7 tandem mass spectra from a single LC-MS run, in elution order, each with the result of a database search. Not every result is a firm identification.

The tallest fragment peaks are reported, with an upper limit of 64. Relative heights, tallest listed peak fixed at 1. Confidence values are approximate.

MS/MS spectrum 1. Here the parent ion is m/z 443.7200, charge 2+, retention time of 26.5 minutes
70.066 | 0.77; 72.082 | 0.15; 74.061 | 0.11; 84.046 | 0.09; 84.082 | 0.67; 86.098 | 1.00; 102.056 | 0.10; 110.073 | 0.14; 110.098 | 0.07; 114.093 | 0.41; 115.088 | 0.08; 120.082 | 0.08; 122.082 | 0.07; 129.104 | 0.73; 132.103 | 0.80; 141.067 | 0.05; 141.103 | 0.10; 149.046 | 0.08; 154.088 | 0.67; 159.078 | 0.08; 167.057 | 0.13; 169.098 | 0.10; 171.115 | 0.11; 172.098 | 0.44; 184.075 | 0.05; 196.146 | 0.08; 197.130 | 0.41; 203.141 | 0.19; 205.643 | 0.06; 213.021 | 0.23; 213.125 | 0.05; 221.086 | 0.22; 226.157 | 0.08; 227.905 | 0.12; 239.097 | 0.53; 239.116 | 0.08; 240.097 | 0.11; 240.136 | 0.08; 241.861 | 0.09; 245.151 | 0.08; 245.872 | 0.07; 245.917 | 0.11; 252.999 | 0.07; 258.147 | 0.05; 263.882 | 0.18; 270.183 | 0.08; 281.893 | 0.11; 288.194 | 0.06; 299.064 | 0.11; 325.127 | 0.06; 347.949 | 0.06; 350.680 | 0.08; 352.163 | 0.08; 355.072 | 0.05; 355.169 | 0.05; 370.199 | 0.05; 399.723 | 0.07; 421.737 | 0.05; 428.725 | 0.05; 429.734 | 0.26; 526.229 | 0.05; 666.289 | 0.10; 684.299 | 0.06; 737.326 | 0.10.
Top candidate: GETHTGTAL
Est. probability: 0.90
Fragment annotation:
132.103	y1
203.141	y2
350.680	y7(2+)
526.229	b5
684.299	b7
114.093	y1-H2O
666.289	b7-H2O
737.326	b8-H2O
159.078	a2
74.061	immonium T
84.046	immonium E-H2O
86.098	immonium L/I
102.056	immonium E
110.073	immonium H

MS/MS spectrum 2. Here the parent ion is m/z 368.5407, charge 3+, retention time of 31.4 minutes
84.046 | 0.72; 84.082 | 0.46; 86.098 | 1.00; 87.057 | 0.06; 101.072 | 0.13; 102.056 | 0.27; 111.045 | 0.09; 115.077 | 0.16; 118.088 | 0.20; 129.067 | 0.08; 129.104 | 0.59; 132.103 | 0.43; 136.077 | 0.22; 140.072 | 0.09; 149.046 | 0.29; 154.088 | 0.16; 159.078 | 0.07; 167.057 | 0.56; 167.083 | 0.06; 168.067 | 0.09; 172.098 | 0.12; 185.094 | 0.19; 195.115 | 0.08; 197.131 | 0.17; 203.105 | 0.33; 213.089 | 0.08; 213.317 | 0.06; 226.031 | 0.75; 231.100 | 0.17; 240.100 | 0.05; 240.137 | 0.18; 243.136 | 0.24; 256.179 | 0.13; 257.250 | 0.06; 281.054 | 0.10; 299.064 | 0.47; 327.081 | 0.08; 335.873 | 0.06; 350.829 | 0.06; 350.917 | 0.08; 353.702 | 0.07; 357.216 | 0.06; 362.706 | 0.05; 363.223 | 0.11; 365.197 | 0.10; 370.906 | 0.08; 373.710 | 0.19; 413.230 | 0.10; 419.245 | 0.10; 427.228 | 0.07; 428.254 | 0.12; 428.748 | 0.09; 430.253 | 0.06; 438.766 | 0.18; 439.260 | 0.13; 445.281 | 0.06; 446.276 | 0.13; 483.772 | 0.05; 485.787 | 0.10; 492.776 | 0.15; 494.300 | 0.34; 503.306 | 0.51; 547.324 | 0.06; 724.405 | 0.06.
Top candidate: TEQKEKVEL
Est. probability: 0.90
Fragment annotation:
132.103	y1
231.100	b2
243.136	y2-H2O
428.254	y7-H2O(2+)
428.748	y7-NH3(2+)
492.776	y8-H2O(2+)
213.089	b2-H2O
413.230	b7-H2O(2+)
203.105	a2
357.216	internal EKV
84.046	immonium E-H2O
84.082	immonium K-NH3
86.098	immonium L/I
101.072	immonium Q
102.056	immonium E

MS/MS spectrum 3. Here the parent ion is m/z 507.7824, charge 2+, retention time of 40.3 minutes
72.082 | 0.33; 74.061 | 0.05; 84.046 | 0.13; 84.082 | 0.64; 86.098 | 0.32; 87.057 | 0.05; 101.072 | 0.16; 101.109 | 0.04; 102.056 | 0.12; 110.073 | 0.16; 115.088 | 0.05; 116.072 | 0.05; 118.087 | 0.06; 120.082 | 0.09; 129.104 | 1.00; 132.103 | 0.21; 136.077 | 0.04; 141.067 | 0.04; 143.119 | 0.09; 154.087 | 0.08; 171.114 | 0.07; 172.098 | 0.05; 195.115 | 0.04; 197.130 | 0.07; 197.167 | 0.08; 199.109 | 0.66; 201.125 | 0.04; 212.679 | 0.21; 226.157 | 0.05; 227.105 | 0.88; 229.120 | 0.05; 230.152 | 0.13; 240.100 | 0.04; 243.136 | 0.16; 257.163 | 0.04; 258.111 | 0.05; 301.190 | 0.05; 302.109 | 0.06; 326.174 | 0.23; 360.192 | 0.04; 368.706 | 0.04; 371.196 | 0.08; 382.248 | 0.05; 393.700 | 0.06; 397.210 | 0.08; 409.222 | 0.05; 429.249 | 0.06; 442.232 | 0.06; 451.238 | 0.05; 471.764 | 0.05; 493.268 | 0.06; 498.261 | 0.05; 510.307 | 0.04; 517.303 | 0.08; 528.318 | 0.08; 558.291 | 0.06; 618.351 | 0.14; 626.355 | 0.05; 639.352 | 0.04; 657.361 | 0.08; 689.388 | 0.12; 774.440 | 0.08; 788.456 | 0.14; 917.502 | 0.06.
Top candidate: PEVATKQEL
Est. probability: 0.99
Fragment annotation:
132.103	y1
517.303	y4
618.351	y5
689.388	y6
788.456	y7
917.502	y8
227.105	b2
326.174	b3
397.210	b4
498.261	b5
626.355	b6
442.232	b8(2+)
243.136	y2-H2O
371.196	y3-H2O
368.706	b7-H2O(2+)
199.109	a2
143.119	internal VA-CO
171.114	internal VA
201.125	internal EV-CO
229.120	internal EV
230.152	internal TK
240.100	internal QE-H2O
257.163	internal KQ
258.111	internal QE
301.190	internal ATK
429.249	internal ATKQ
72.082	immonium V
74.061	immonium T
84.046	immonium E-H2O
84.082	immonium K-NH3
86.098	immonium L/I
101.072	immonium Q
101.109	immonium K
102.056	immonium E

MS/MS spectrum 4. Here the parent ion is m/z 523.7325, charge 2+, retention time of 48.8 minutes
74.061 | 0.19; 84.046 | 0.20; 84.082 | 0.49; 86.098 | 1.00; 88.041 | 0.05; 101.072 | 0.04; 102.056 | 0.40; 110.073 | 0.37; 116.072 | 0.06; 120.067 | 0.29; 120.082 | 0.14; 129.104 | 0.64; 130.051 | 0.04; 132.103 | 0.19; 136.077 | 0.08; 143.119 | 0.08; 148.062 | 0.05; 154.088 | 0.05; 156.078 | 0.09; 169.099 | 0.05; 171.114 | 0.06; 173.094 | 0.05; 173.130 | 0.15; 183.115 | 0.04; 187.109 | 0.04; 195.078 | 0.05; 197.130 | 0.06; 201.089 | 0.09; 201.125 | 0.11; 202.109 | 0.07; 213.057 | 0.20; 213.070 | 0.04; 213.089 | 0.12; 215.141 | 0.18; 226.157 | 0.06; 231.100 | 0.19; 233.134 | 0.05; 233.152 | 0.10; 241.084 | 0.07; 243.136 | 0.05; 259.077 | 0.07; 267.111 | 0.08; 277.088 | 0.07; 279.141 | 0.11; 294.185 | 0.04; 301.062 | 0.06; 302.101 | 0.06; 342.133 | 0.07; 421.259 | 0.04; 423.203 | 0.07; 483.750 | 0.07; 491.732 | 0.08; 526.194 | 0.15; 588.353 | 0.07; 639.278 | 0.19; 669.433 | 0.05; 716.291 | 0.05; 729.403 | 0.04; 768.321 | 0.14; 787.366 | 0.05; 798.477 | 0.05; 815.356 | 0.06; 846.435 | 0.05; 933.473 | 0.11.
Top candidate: HEGSDIEM[Oxidation]L
Est. probability: 0.99
Fragment annotation:
132.103	y1
279.141	y2
267.111	b2
526.194	b5
639.278	b6
768.321	b7
215.141	y2-CH4SO
491.732	parent-CH4SO(2+)
84.046	immonium E-H2O
86.098	immonium L/I
88.041	immonium D
102.056	immonium E
110.073	immonium H

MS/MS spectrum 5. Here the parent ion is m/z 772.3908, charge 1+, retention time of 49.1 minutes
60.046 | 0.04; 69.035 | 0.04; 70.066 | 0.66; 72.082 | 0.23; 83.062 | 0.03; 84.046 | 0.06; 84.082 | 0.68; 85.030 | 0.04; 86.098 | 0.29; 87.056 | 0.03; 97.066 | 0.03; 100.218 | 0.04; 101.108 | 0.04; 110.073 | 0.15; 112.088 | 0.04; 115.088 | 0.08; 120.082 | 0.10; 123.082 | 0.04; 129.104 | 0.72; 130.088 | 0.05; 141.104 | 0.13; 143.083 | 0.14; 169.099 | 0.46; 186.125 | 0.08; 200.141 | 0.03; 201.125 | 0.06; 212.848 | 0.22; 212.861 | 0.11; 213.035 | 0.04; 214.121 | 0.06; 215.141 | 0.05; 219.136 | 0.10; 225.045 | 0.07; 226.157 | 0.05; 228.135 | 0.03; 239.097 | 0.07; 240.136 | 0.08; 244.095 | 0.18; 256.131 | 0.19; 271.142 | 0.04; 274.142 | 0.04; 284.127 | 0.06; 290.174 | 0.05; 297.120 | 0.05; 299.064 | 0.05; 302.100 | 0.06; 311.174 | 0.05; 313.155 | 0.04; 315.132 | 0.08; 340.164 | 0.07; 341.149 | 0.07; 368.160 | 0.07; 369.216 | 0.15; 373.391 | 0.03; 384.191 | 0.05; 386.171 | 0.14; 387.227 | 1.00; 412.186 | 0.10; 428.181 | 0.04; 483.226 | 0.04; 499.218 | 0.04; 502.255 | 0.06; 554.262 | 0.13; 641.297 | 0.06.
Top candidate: AAAGDPASL
Est. probability: 0.99
Fragment annotation:
219.136	y2
290.174	y3
387.227	y4
502.255	y5
143.083	b2
214.121	b3
271.142	b4
386.171	b5
483.226	b6
554.262	b7
641.297	b8
201.125	y2-H2O
369.216	y4-H2O
368.160	b5-H2O
115.088	a2
186.125	a3
244.095	internal AGD
256.131	internal PAS
284.127	internal DPA
315.132	internal AAGD
341.149	internal AGDP
60.046	immonium S
70.066	immonium P
86.098	immonium L/I

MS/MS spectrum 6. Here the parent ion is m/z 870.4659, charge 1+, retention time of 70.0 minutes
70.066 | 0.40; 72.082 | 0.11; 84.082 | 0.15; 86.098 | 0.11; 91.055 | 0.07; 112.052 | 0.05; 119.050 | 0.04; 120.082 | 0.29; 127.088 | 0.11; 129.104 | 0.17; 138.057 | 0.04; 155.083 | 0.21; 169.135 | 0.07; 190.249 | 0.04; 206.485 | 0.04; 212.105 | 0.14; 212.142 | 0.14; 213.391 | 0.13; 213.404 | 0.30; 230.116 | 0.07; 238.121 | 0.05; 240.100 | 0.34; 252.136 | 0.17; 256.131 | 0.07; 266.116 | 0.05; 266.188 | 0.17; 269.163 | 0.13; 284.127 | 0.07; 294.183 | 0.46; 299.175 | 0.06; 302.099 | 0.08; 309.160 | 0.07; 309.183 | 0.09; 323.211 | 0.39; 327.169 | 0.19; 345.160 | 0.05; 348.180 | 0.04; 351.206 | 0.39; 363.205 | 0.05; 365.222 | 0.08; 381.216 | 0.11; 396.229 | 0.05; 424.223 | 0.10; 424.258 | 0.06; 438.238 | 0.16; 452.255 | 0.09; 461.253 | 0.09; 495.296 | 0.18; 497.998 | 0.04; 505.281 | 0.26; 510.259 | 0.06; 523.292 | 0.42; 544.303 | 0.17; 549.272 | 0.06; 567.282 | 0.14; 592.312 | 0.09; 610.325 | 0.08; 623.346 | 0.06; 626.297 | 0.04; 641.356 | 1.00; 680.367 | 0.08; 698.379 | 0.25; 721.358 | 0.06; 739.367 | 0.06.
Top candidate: ATGPPVSEL
Est. probability: 0.99
Fragment annotation:
348.180	y3
544.303	y5
641.356	y6
698.379	y7
230.116	b3
327.169	b4
424.223	b5
523.292	b6
610.325	b7
739.367	b8
623.346	y6-H2O
680.367	y7-H2O
309.160	b4-H2O
505.281	b6-H2O
592.312	b7-H2O
721.358	b8-H2O
299.175	a4
396.229	a5
495.296	a6
238.121	internal TGP-H2O
252.136	internal GPP
256.131	internal TGP
294.183	internal PPV
351.206	internal GPPV
381.216	internal PPVS
510.259	internal PPVSE
70.066	immonium P
72.082	immonium V
86.098	immonium L/I

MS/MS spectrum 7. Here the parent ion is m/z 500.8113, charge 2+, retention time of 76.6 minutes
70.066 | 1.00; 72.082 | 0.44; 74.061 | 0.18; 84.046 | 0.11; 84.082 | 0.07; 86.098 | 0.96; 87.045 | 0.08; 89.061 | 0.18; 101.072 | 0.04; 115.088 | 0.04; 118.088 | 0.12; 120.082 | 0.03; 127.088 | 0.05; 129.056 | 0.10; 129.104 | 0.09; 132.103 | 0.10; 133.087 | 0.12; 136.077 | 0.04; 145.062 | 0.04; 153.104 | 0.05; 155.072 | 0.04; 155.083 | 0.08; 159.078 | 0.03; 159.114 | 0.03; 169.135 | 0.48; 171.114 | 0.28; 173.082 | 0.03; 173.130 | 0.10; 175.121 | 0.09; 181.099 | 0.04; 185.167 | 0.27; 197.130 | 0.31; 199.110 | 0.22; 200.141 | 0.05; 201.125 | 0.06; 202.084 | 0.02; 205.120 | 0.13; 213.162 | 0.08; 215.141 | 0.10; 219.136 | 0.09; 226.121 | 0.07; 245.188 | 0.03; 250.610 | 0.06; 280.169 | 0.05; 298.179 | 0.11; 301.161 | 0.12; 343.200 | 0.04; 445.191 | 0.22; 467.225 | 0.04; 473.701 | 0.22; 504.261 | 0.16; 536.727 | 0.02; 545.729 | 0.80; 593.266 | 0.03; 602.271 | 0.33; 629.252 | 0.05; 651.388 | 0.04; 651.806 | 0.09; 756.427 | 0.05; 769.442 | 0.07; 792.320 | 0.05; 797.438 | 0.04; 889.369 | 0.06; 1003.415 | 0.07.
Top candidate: IGLSVASQLI
Est. probability: 0.60
Fragment annotation:
132.103	y1
245.188	y2
171.114	b2
756.427	b8
153.104	b2-H2O
72.082	immonium V
84.046	immonium Q-NH3
86.098	immonium L/I
101.072	immonium Q

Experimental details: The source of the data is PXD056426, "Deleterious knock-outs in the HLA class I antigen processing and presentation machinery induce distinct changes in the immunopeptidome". The sample derives from Homo sapiens. The study examines how knocking out single genes of the HLA class I antigen processing and presentation machinery (B2M, TAP1, TAP2, TAPBP, IRF2, PDIA3, ERAP1, GANAB, SPPL3, CANX, CALR) in isogenic HAP1 cells changes the presented immunopeptidome compared with wild type cells. Three biological replicates per clone were immunoprecipitated for HLA-I peptides and measured by DDA and DIA, alongside shotgun proteomics. Experimental condition: strain: HAP1; material: cultured cells; extract: HLA class I immunopeptides (W6/32 immunoprecipitation). Digestion: none; peptides measured without protease treatment. The instrument in this experiment was Q Exactive HF; ions were fragmented by HCD.